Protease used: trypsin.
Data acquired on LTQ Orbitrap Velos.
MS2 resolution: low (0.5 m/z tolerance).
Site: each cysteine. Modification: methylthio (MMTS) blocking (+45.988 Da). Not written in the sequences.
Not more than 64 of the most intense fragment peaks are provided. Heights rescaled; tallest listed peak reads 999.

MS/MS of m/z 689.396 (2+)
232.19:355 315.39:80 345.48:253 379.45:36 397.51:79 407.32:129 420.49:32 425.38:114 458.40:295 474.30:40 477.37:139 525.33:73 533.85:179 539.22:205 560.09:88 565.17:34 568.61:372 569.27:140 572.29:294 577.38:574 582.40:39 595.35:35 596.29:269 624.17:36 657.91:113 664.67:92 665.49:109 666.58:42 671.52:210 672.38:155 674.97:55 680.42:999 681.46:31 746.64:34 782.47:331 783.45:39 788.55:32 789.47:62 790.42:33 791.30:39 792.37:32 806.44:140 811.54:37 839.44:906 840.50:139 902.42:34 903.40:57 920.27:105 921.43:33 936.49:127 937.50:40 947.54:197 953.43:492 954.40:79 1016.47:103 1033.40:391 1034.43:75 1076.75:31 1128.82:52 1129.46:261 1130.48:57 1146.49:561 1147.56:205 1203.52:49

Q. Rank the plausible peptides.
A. (pyro)-QISLNGPLNIIGR
Chance of being right: 0.99

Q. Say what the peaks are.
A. 680.42 [prec-H2O(2+)]; 839.44 [y8]; 577.38 [y11(2+)]; 1146.49 [b11]; 953.43 [y9]; 1033.40 [b10]; 232.19 [y2]; 782.47 [y7]; 458.40 [y4]; 572.29 [y5]; 596.29 [b6]; 1129.46 [b11-NH3]; 539.22 [b5]; 1147.56 [b11 isotope]; 533.85 [y10(2+)]; 806.44 [b8]; 477.37 [y9(2+)]; 840.50 [y8 isotope]; 407.32 [b4-H2O]; 936.49 [y9-NH3]; 425.38 [b4]; 920.27 [b9]; 1016.47 [b10-NH3]; 954.40 [y9 isotope]; 1034.43 [b10 isotope]; 789.47 [b8-NH3]; 903.40 [b9-NH3]; 1130.48 [b11-NH3 isotope]; 1203.52 [b12]; 937.50 [y9-NH3 isotope]; 783.45 [y7 isotope]; 902.42 [b9-H2O]; 921.43 [b9 isotope]; 790.42 [b8-NH3 isotope]; 420.49 [y8(2+)]; 788.55 [b8-H2O]

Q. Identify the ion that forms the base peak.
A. m/z 680.42 = prec-H2O(2+); the whole peptide after loss of water.

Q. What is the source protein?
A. Superoxide dismutase [Cu-Zn] (SOD1, E3VSS4), residues 105 to 117 (other genes whose proteins hold it: 1).